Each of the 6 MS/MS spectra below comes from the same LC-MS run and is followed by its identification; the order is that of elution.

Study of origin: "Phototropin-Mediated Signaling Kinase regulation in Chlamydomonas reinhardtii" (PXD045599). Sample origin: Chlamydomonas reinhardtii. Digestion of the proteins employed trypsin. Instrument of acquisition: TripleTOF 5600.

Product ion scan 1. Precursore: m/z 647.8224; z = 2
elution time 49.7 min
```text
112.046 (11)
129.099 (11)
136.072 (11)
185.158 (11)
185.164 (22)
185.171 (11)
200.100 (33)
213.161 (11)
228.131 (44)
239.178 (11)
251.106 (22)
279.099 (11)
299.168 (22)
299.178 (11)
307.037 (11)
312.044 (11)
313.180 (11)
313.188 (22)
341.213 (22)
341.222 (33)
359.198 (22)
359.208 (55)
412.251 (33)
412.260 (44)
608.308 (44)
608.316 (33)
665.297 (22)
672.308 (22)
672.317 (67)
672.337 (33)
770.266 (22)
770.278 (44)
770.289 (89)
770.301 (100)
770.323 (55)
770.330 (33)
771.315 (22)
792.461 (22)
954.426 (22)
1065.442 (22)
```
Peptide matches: {"LVQALPM(ox)S(ph)PSR": 0.98}
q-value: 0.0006 | Species: Chlamydomonas reinhardtii
Peak labels: a2 (185.164), b2 (213.161), int QAL (313.188), b3 (341.222), y3 (359.208), b4 (412.251), int VQAL (412.260), y6-H3PO4 (672.317), y6 (770.289), y8 (954.426), y9-NH3 (1065.442)

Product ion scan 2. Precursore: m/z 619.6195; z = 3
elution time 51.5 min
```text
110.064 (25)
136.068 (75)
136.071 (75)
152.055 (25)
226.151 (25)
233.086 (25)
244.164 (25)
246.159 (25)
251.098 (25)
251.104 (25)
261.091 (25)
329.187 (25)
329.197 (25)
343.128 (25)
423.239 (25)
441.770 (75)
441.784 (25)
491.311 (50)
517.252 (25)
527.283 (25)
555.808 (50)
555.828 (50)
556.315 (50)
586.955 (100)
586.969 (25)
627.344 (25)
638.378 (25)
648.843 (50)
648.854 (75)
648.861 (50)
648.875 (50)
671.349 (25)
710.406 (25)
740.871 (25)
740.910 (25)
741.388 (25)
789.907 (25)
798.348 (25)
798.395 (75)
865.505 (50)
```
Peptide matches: {"YDS(ph)DGEEVGVAVRPGAR": 0.85}
Species: Chlamydomonas reinhardtii
Peak labels: y2 (246.159), a2 (251.104), b2-H2O (261.091), y9++ (441.770), y10++ (491.311), y11++ (555.828), prec-H3PO4+++ (586.955), y6-NH3 (638.378), y13++ (648.854), y15-H3PO4++ (740.871), y16-H3PO4++ (798.395), y9-NH3 (865.505)

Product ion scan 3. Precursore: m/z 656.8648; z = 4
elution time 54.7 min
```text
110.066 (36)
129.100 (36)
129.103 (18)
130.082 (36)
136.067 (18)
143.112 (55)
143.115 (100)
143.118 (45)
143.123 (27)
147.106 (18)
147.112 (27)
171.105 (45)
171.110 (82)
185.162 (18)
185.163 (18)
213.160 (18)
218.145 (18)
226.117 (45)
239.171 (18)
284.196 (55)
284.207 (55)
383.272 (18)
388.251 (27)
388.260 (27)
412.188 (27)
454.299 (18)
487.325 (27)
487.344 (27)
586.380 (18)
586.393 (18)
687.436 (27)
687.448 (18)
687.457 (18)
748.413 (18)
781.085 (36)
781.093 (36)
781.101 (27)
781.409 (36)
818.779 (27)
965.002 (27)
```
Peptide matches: {"AVIVANKDDGSSVRPYGHATVVGLAK": 0.90}
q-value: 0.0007 | Species: Chlamydomonas reinhardtii
Peak labels: y1-H2O (129.103), a2 (143.118), y1 (147.112), b2 (171.110), b3 (284.196), b4 (383.272), y4 (388.260), b5 (454.299), y5 (487.325), y6 (586.393), y7 (687.436), y23+++ (781.085), y24+++ (818.779), y19++ (965.002)

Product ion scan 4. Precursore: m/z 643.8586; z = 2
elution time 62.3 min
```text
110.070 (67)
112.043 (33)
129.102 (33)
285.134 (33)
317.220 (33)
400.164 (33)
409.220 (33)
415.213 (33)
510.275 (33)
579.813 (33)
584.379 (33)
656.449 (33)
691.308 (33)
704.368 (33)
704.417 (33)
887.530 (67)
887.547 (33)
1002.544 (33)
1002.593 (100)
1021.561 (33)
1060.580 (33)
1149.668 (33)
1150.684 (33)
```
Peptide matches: {"HFDFRPGLIGK": 0.90}
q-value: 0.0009
Peak labels: H immonium (110.070), y1-H2O (129.102), b2 (285.134), y3 (317.220), b3 (400.164), y6 (584.379), y8 (887.547)

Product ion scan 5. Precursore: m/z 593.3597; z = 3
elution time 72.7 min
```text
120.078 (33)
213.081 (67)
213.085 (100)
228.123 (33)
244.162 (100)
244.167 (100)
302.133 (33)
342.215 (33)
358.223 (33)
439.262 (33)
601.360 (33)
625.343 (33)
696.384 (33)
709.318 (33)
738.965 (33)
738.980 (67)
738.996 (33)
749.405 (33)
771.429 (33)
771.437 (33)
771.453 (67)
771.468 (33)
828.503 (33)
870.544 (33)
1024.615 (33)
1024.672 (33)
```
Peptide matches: {"(ac)-STAPVKKPVNLPFLPK": 0.90}
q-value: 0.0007 | Species: Chlamydomonas reinhardtii
Peak labels: F immonium (120.078), b2-H2O (213.085), y2 (244.167), b3 (302.133), int KPVN (439.262), y5 (601.360), y13++ (738.965), y7 (828.503), y9 (1024.615)

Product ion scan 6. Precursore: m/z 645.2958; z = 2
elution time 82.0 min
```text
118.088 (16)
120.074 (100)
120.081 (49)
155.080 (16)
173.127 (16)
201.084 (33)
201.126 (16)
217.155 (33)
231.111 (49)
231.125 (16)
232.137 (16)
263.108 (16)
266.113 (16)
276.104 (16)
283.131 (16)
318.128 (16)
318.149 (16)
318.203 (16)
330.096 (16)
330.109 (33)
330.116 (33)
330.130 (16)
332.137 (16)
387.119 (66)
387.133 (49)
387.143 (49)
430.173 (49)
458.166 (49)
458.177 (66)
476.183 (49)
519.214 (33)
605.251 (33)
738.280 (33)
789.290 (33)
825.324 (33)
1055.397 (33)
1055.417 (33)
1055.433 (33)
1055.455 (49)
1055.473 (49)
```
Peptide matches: {"EAM(ox)GAFDSFTVV": 0.99}
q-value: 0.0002 | Species: Chlamydomonas reinhardtii
Peak labels: y1 (118.088), F immonium (120.081), b2 (201.084), y2 (217.155), int AM(ox)G (276.104), y3 (318.203), b3-H2O (330.109), b4-H2O (387.133), b5-H2O (458.166), b5 (476.183), b7 (738.280), b8 (825.324), b10-H2O (1055.417)